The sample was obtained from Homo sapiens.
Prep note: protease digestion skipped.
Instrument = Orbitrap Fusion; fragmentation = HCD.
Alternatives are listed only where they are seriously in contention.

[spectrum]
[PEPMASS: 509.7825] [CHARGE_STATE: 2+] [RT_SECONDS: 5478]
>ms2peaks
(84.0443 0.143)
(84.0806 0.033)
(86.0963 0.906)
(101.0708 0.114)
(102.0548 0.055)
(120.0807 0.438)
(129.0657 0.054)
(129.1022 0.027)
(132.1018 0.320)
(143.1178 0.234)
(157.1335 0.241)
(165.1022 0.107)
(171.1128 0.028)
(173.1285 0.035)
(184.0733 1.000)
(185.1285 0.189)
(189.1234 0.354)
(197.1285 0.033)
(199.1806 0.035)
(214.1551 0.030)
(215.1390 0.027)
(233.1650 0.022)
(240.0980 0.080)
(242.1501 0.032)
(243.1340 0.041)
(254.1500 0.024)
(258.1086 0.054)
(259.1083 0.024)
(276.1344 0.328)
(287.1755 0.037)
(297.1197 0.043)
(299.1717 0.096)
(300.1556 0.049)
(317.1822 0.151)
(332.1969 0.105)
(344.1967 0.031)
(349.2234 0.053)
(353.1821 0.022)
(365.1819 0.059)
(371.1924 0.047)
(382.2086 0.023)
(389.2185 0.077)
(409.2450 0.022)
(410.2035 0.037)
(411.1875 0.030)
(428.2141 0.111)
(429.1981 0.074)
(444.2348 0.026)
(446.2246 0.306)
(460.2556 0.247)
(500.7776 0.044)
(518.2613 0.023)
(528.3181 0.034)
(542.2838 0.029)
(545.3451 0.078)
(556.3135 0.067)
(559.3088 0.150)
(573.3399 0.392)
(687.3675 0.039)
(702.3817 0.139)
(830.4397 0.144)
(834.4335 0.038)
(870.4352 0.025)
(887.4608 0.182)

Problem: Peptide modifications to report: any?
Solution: No.

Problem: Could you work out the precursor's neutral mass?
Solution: By the relation M = (m/z − 1.00728) × 2, M is 1017.550 Da.

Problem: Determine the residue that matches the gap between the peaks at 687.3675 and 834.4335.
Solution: Gap: 147.0660 | Match: phenylalanine (F) | Residue mass: 147.0684

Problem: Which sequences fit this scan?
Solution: ALFQIEQGI (0.99)

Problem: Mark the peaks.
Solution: 84.0443: imm E-18, 86.0963: imm L/I, 101.0708: imm Q, 102.0548: imm E, 120.0807: imm F, 132.1018: y1, 157.1335: a2, 171.1128: y2-18, 185.1285: b2, 189.1234: y2, 214.1551: int. QI-28, 215.1390: int. IE-28, 240.0980: int. EQ-18, 242.1501: int. QI, 243.1340: int. IE, 258.1086: int. EQ, 276.1344: int. FQ, 299.1717: y3-18, 300.1556: y3-17, 317.1822: y3, 332.1969: b3, 353.1821: int. QIE-18, 371.1924: int. QIE, 389.2185: int. LFQ, 428.2141: y4-18, 429.1981: y4-17, 446.2246: y4, 460.2556: b4, 500.7776: precursor-18^2+, 518.2613: int. FQIE, 542.2838: y5-17, 545.3451: a5, 556.3135: b5-17, 559.3088: y5, 573.3399: b5, 687.3675: y6, 702.3817: b6, 830.4397: b7, 834.4335: y7, 870.4352: b8-17, 887.4608: b8

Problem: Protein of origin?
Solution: Bromodomain adjacent to zinc finger domain protein 1A (BAZ1A, Q9NRL2), residues 1083 to 1091.

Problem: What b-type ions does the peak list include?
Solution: b2, b3, b4, b5, b6, b7 and b8.

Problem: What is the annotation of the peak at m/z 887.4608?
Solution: The signal at m/z 887.4608 is annotated b8: the first 8 residues (ALFQIEQG), charge 1+.

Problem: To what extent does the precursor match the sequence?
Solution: Error +0.9 ppm vs. calculated m/z 509.7820.